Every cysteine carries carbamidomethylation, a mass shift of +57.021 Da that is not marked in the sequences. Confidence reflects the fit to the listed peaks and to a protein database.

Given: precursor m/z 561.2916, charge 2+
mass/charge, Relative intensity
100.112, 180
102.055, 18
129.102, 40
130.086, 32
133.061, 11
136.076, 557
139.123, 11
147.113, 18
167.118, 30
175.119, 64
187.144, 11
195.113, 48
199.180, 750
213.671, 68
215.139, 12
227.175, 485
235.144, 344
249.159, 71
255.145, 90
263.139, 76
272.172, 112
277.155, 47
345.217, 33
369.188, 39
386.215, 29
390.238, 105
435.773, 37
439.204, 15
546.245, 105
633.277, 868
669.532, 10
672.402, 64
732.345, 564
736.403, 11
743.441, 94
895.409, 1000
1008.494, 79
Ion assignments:
mz,ion
136.076,immonium Y
175.119,y(1)
199.180,a(2)
227.175,b(2)
235.144,internal YV-CO
249.159,internal LY-CO
255.145,y(2)-NH3
263.139,internal YV
272.172,y(2)
277.155,internal LY
369.188,y(3)-NH3
386.215,y(3)
390.238,b(3)
439.204,y(7)-H2O++
546.245,y(4)
633.277,y(5)
732.345,y(6)
895.409,y(7)
1008.494,y(8)
Sequences that fit:
- LLYVSCNPR | confident, 99%
Formula: C49H80N14O14S; Calculated monoisotopic mass: 1120.5699 Da; Share of listed intensity explained: 88%; Cleavages seen: 8 of 8; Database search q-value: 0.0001; Protein match: tRNA (uracil-5-)-methyltransferase homolog A (Trmt2a, Q8BNV1); Residues: 523-531; Organism: Mus musculus; Residues whose order the peaks leave open: none

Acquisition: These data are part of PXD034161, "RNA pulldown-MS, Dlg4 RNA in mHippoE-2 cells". Material from Mus musculus was analysed. The sample: strain: mHippoE-2; material: hippocampal cell line lysate; extract: RNA pulldown, streptavidin-agarose, biotin elution. Digestion enzyme: trypsin. Instrument of acquisition: Q Exactive HF.